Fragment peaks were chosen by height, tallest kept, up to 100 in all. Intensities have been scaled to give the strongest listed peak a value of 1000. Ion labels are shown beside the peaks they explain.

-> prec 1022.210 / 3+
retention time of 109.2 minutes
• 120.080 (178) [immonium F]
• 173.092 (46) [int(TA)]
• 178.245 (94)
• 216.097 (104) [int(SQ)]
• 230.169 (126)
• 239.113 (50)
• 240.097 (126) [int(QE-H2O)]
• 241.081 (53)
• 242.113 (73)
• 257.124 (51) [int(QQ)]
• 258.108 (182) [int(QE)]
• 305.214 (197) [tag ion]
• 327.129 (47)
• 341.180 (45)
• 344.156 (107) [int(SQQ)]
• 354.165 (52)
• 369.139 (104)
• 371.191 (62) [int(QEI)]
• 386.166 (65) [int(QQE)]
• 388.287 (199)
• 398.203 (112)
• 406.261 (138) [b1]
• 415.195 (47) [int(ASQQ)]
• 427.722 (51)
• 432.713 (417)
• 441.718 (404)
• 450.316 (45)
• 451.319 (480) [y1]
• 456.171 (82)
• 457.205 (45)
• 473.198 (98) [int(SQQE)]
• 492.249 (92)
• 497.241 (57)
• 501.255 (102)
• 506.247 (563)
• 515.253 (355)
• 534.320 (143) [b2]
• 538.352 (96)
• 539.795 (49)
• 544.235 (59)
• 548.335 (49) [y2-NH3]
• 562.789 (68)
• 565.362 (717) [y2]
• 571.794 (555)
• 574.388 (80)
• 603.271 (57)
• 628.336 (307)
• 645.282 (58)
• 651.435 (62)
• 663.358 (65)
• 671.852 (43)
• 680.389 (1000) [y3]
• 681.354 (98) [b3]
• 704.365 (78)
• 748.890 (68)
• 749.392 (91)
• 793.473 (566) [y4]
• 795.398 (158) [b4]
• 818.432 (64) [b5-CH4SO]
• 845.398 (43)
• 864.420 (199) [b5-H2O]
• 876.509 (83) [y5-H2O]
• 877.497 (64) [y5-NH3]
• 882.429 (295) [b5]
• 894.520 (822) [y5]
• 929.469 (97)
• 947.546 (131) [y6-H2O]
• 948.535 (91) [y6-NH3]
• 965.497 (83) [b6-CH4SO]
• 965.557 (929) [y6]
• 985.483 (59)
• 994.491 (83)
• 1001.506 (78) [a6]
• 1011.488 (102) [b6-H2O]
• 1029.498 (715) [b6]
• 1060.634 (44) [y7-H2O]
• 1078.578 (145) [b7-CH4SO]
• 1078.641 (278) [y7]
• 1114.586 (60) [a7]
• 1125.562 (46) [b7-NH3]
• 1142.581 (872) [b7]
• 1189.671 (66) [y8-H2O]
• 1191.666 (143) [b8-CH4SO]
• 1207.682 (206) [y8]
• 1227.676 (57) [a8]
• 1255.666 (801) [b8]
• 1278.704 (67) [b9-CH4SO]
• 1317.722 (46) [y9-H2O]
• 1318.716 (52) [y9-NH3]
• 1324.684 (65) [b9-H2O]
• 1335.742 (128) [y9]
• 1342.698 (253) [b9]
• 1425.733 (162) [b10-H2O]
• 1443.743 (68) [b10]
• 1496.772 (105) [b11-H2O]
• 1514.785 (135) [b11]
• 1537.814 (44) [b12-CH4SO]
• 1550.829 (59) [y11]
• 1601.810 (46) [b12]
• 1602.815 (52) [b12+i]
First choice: [+304.2071]-TQM[+15.9949]NSFLLSTASQQEIATLDNK[+304.2071]
Confidence: confident
Other contenders: none
Mods: a TMTpro tag on the N-terminus, oxidation on M3 and a TMTpro tag on K22
Theoretical neutral mass: 3063.6044 Da
Explained intensity: 70%
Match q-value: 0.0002
Protein's organism: Homo sapiens

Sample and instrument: Material from Homo sapiens was analysed. Sample conditions: strain: GSC456; material: glioblastoma stem cells; health: glioblastoma; fraction: 04. Digestion enzyme: trypsin. MS/MS on Orbitrap Fusion Lumos, fragmentation by HCD.